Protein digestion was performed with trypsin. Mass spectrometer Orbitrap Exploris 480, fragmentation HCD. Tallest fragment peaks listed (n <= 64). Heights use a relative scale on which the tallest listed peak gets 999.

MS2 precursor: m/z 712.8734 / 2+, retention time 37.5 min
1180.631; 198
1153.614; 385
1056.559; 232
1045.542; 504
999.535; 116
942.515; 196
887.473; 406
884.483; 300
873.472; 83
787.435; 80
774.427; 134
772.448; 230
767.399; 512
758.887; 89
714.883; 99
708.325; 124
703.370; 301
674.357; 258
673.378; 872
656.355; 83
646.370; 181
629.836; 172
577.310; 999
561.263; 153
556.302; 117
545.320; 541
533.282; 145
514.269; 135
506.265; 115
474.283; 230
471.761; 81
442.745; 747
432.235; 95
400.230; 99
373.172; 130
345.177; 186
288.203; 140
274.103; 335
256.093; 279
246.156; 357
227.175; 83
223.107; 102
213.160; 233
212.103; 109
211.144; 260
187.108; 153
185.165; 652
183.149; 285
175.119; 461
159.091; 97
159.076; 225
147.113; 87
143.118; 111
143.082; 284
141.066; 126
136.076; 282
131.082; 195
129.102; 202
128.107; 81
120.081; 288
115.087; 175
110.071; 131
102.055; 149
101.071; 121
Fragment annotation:
y1 +R 175.119
y2 +A 246.156
y3 +W 432.235
y4 +T 533.282
y5 +L 646.370
y6 +Q 774.427
y8 +PA 942.515
y8++ 471.761
y9 +G 999.535
y10 +G 1056.559
y11 +P 1153.614
y11++ 577.310
b2 +AA 143.082
a2 115.087
internal PGG 212.103
imm Q 101.071
imm E 102.055
imm W 159.091
Proposed peptides:
* AAEPGGPAQLTWAR 0.90
Elemental formula: C63H97N19O19; Backbone bonds with an ion: 11 of 13; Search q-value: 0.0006; Order not shown by the fragments: P7-A8